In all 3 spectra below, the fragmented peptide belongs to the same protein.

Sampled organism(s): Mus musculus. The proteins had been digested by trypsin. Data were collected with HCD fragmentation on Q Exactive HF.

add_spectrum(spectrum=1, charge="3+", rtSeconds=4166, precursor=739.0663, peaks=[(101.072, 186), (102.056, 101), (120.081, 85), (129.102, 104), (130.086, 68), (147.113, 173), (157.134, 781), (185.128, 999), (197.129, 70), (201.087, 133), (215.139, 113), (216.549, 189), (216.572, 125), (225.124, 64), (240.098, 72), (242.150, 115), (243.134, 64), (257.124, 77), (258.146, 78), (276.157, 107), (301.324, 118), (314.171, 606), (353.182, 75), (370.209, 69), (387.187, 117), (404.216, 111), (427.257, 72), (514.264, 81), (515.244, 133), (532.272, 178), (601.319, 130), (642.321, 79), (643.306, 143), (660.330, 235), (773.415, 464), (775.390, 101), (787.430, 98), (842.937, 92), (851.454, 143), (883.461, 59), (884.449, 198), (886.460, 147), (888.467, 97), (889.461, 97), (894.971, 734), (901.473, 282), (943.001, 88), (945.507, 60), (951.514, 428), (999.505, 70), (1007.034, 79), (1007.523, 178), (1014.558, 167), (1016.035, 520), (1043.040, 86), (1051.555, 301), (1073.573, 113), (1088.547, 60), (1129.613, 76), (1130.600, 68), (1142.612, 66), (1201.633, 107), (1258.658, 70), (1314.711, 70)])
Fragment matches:
* 147.113 = y1
* 276.157 = y2
* 404.216 = y3
* 532.272 = y4
* 660.330 = y5
* 773.415 = y6
* 901.473 = y7
* 1014.558 = y8
* 1142.612 = y9
* 787.430 = y12²⁺
* 851.454 = y13²⁺
* 894.971 = y14²⁺
* 951.514 = y15²⁺
* 1016.035 = y16²⁺
* 1051.555 = y17²⁺
* 185.128 = b2
* 314.171 = b3
* 427.257 = b4
* 945.507 = b8
* 1073.573 = b9
* 1201.633 = b10
* 601.319 = b10²⁺
* 1314.711 = b11
* 129.102 = y1-H2O
* 130.086 = y1-NH3
* 258.146 = y2-H2O
* 387.187 = y3-NH3
* 514.264 = y4-H2O
* 515.244 = y4-NH3
* 642.321 = y5-H2O
* 643.306 = y5-NH3
* 883.461 = y7-H2O
* 884.449 = y7-NH3
* 842.937 = y13-NH3²⁺
* 886.460 = y14-NH3²⁺
* 943.001 = y15-NH3²⁺
* 1007.034 = y16-H2O²⁺
* 1007.523 = y16-NH3²⁺
* 1043.040 = y17-NH3²⁺
* 157.134 = a2
* 201.087 = int(AE)
* 215.139 = int(EL-CO)
* 225.124 = int(EL-H2O)
* 242.150 = int(QL)
* 243.134 = int(EL)
* 257.124 = int(QQ)
* 370.209 = int(QQL)
* 101.072 = immonium Q
* 102.056 = immonium E
* 120.081 = immonium F
First choice: LAELSQRFQQLQLQQQEK
Match confidence: very strong

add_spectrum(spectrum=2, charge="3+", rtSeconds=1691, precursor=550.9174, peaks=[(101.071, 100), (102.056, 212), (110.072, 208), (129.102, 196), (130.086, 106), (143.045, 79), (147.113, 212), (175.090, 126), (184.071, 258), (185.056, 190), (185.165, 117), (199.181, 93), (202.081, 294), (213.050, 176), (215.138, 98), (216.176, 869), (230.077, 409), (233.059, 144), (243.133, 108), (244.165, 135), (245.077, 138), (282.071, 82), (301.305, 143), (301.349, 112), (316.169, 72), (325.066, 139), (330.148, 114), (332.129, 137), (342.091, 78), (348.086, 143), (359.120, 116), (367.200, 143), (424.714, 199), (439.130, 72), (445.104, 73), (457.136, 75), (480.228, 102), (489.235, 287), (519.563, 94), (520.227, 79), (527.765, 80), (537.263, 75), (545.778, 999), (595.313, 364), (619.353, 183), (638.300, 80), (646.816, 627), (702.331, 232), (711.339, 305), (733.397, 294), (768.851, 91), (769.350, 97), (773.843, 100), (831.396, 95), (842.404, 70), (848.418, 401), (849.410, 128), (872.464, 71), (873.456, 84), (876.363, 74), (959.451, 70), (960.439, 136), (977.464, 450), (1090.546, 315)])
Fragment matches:
* 147.113 = y1
* 619.353 = y5
* 733.397 = y6
* 367.200 = y6²⁺
* 848.418 = y7
* 424.714 = y7²⁺
* 977.464 = y8
* 489.235 = y8²⁺
* 1090.546 = y9
* 545.778 = y9²⁺
* 595.313 = y10²⁺
* 646.816 = y11²⁺
* 711.339 = y12²⁺
* 768.851 = y13²⁺
* 230.077 = b2
* 359.120 = b3
* 129.102 = y1-H2O
* 130.086 = y1-NH3
* 831.396 = y7-NH3
* 959.451 = y8-H2O
* 960.439 = y8-NH3
* 480.228 = y8-H2O²⁺
* 537.263 = y9-NH3²⁺
* 638.300 = y11-NH3²⁺
* 702.331 = y12-H2O²⁺
* 213.050 = b2-NH3
* 342.091 = b3-NH3
* 445.104 = b4-NH3
* 202.081 = a2
* 215.138 = int(LE-CO)
* 233.059 = int(EC)
* 243.133 = int(LE)
* 245.077 = int(DE)
* 316.169 = int(CVL)
* 332.129 = int(ECV)
* 348.086 = int(DEC)
* 101.071 = immonium Q
* 102.056 = immonium E
* 769.350 = y13²⁺+i
First choice: NDECVLEDNSQRTK
Match confidence: very strong

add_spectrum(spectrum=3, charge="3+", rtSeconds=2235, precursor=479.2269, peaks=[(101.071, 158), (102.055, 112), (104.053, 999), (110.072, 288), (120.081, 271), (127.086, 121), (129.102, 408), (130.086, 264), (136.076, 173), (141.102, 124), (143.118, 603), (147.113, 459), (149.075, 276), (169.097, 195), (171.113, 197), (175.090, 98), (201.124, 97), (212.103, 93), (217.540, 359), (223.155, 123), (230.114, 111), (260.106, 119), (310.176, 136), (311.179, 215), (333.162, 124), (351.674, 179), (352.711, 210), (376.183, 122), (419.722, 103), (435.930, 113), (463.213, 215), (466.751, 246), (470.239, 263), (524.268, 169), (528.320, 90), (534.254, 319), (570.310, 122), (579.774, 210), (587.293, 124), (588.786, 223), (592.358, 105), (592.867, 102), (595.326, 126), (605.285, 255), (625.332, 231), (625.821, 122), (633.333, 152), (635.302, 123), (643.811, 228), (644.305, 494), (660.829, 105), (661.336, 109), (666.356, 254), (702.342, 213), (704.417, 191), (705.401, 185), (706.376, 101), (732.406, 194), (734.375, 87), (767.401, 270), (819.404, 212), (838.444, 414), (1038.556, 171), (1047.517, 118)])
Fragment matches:
* 147.113 = y1
* 819.404 = y6
* 466.751 = y7²⁺
* 1047.517 = y8
* 524.268 = y8²⁺
* 588.786 = y9²⁺
* 260.106 = b2
* 129.102 = y1-H2O
* 130.086 = y1-NH3
* 579.774 = y9-H2O²⁺
* 643.811 = y10-H2O²⁺
* 644.305 = y10-NH3²⁺
* 101.071 = immonium Q
* 102.055 = immonium E
* 104.053 = immonium M
First choice: MQEDLNSRWEK
Match confidence: very strong
Probably mixed in: LFERSVPAASGGDK, charge 3, m/z 478.59; its peaks: y4 376.183, y5 463.213, y6 534.254, y7 605.285, b5 633.333, y8 702.342, b6 732.406

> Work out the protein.
Microtubule-actin cross-linking factor 1, isoforms 1/2/3/4 (Macf1, Q9QXZ0).